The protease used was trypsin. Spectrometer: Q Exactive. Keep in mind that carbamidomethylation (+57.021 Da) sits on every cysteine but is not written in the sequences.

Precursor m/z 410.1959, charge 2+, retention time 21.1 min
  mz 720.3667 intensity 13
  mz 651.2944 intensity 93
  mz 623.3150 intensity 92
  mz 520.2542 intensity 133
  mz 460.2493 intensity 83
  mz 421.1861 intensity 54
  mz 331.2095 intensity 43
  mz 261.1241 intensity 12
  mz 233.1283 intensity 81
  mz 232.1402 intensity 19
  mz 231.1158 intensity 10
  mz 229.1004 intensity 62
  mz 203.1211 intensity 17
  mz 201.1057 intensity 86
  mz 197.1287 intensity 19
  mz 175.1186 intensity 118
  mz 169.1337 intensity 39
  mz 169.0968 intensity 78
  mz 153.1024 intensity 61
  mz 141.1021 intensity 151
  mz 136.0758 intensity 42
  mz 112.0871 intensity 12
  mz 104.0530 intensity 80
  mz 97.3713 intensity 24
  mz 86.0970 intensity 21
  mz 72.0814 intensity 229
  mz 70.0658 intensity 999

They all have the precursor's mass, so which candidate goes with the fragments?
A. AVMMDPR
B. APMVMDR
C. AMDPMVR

B; APMVMDR. Count the b and y ions that match: 1 for A, 5 for B and 1 for C.

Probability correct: 0.98
Fragment ions: 175.1186 is y1, 421.1861 is y3, 520.2542 is y4, 651.2944 is y5, 169.0968 is b2, 141.1021 is a2, 201.1057 is int(PM-CO), 203.1211 is int(MV-CO), 229.1004 is int(PM), 231.1158 is int(MV), 70.0658 is immonium P, 72.0814 is immonium V, 104.0530 is immonium M, 112.0871 is immonium R-NH3
Probably co-isolated: VPYEVGR [z=2] - 197.1287 is b2, 232.1402 is y2, 331.2095 is y3, 460.2493 is y4, 623.3150 is y5, 720.3667 is y6